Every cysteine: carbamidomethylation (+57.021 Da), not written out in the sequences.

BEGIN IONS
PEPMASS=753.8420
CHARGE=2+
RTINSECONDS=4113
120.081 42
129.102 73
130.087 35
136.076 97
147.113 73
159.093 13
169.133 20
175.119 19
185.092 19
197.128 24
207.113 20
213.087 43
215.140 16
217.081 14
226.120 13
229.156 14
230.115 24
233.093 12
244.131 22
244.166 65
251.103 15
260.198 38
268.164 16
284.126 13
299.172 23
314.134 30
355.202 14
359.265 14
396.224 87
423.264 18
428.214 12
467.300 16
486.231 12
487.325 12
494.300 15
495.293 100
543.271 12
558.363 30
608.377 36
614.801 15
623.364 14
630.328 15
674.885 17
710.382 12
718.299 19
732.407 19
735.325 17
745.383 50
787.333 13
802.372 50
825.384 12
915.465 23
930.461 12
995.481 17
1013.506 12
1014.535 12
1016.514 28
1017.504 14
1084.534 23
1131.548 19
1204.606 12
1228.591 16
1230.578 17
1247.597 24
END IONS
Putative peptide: YDPDTLGDAWEPK (confidence 0.99)
Modified residues: none; Formula: C68H95N15O24; Mass error: +1.3 ppm; Explained intensity: 35%; Bonds covered: 8 of 12; Observed mass: 1505.669 Da
Identified fragments: imm. Y (136.08), y1 (147.11), y1-18 (129.10), y2 (244.17), y7 (802.37), y1-17 (130.09), internal-PDT (314.13), y9 (1016.51), y8 (915.47), y10 (1131.55), y11 (1228.59), a2 (251.10), y5 (630.33), y11(2+) (614.80), y3-18 (355.20), imm. W (159.09)

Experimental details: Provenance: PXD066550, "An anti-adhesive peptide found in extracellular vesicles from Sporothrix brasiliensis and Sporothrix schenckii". Sampled organism(s): Sporothrix sp. Enzymatic digestion was performed using trypsin. Instrument = Orbitrap Exploris 480; fragmentation = HCD.